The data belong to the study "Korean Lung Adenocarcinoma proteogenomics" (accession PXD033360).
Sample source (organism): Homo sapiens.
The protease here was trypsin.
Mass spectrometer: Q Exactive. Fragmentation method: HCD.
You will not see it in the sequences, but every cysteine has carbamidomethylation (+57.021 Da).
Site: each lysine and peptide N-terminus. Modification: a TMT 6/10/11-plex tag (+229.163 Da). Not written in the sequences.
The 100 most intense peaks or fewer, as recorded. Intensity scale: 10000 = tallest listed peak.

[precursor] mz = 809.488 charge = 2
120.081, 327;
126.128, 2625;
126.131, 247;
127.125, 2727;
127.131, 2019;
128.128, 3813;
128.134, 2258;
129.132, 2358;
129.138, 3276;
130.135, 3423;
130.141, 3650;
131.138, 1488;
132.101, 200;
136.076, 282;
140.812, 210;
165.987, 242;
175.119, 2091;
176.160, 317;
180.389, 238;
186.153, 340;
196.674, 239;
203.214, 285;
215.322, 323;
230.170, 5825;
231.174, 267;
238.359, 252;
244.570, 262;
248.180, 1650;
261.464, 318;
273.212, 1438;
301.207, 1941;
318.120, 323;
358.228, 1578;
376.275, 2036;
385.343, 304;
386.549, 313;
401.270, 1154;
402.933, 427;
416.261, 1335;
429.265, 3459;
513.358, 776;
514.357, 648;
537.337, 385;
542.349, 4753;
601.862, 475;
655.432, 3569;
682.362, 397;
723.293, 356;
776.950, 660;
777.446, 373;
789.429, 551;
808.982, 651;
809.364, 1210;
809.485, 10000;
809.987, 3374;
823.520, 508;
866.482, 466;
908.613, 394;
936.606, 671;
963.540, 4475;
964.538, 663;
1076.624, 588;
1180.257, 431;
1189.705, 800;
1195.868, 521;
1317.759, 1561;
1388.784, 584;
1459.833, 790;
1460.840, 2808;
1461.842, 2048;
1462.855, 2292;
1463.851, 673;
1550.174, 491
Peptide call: AGALLPAIHEQLR
Match confidence: confident
Molecular formula: C70[13C]4H125N20[15N]O19 | Calculated monoisotopic mass: 1616.9565 Da | Bond coverage: 11 of 12 | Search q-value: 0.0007 | Protein: Laminin subunit alpha-5 (LAMA5, O15230) | Protein's organism: Homo sapiens | Precursor neutral mass: 1616.961 Da
Annotated peaks: p^2 809.485 | intact tag 230.170 | b4 542.349 | y8 963.540 | tag reporter 128.128 | tag reporter 130.141 | b5 655.432 | b3 429.265 | tag reporter 130.135 | p^2 M+1 809.987 | tag reporter 129.138 | tag reporter 127.125 | tag reporter 126.128 | tag reporter 129.132 | tag reporter 128.134 | y1 175.119 | tag reporter 127.131 | b1 301.207 | b2 358.228 | y12 1317.759 | tag reporter 131.138 | a1 273.212 | y3 416.261 | a3 401.270 | y10 1189.705 | b8 936.606 | y8 M+1 964.538 | a4 514.357 | y9 1076.624 | b7 823.520 | b10^2 601.862 | y7 866.482 | y5 682.362 | a8 908.613 | b9^2 537.337 | intact tag M+1 231.174 | tag reporter 126.131